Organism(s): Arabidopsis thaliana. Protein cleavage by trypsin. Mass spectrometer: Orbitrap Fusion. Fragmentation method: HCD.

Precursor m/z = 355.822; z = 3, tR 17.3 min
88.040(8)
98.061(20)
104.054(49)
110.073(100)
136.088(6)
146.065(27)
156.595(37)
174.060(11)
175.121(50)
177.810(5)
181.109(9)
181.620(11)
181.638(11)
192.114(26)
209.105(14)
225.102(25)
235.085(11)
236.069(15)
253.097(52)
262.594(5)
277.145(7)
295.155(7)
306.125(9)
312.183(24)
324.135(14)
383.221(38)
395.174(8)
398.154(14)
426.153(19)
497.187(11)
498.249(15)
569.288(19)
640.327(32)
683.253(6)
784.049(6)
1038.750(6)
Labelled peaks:
- imm. D, 88.040
- imm. M, 104.054
- imm. H, 110.073
- a1, 146.065
- y2(2+), 156.595
- b1, 174.060
- y1, 175.121
- internal HA-CO, 181.109
- y3(2+), 192.114
- internal HA, 209.105
- internal DH-CO, 225.102
- internal DH, 253.097
- y2-NH3, 295.155
- y2, 312.183
- internal DHA, 324.135
- y3, 383.221
- internal DHAA, 395.174
- a3, 398.154
- b3, 426.153
- b4, 497.187
- y4, 498.249
- y5, 569.288
- y6, 640.327
- b6, 683.253
Peptide matches:
1. (ac)-MDHAADAHR 0.99
Matched intensity: 85%; Backbone bonds with an ion: 7 of 8; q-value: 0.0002; Residues whose order the peaks leave open: D2-H3